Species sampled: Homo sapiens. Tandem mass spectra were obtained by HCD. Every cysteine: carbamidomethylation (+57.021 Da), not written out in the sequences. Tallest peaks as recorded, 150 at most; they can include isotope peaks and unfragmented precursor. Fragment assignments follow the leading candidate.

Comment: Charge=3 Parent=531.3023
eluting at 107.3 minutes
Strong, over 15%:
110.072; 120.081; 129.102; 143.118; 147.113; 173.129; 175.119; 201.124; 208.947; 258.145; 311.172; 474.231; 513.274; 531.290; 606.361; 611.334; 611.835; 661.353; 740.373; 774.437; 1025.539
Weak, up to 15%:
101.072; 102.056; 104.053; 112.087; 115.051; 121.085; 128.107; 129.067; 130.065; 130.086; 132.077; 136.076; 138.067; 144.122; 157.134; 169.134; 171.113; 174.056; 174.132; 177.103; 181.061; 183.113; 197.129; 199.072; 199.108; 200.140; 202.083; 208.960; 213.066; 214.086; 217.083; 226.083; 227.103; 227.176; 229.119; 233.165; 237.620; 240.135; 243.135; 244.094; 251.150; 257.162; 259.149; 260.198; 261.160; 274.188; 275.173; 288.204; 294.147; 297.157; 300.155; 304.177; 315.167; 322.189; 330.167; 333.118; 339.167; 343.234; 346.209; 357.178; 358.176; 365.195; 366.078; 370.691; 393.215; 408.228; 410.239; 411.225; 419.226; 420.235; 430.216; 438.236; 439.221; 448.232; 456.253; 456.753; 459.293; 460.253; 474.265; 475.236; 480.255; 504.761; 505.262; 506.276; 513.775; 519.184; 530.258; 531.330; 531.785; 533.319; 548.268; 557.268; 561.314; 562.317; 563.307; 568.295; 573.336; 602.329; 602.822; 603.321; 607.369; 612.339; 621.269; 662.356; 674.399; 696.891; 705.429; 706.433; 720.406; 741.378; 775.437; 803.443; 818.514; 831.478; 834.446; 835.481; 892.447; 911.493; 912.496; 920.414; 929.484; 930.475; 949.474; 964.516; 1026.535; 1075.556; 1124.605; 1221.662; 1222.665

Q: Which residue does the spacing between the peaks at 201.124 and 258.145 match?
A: The residue mass of glycine (G) is 57.021, which matches the gap of 57.021.

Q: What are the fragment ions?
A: 147.113 is y1 +K; 275.173 is y2 +Q; 419.226 is y4 +GS; 548.268 is y5 +E; 661.353 is y6 +I; 774.437 is y7 +L; 911.493 is y8 +H; 456.253 is y8^2+; 1025.539 is y9 +N; 513.274 is y9^2+; 1124.605 is y10 +V; 1221.662 is y11 +P; 611.334 is y11^2+; 201.124 is b2 +SL; 258.145 is b3 +G; 129.102 is y1-H2O; 130.086 is y1-NH3; 257.162 is y2-H2O; 504.761 is y9-NH3^2+; 602.329 is y11-H2O^2+; 602.822 is y11-NH3^2+; 183.113 is b2-H2O; 240.135 is b3-H2O; 173.129 is a2; 143.118 is int. LG-CO; 169.134 is int. PV-CO; 171.113 is int. LG; 197.129 is int. PV; 227.176 is int. LI; 243.135 is int. IE; 251.150 is int. HL; 300.155 is int. IEG; 311.172 is int. PVN; 365.195 is int. NHL; 448.232 is int. PVNH; 561.314 is int. PVNHL; 674.399 is int. PVNHLI; 101.072 is imm(Q); 102.056 is imm(E); 110.072 is imm(H); 144.122 is int. LG-CO M+1; 174.132 is a2 M+1; 259.149 is b3 M+1; 456.753 is y8^2+ M+1; 505.262 is y9-NH3^2+ M+1; 513.775 is y9^2+ M+1; 562.317 is int. PVNHL M+1; 603.321 is y11-NH3^2+ M+1; 611.835 is y11^2+ M+1; 612.339 is y11^2+ M+2; 662.356 is y6 M+1; 775.437 is y7 M+1; 912.496 is y8 M+1; 1026.535 is y9 M+1; 1222.665 is y11 M+1

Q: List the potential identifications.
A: SLGIPVNHLIEGSQK - 0.99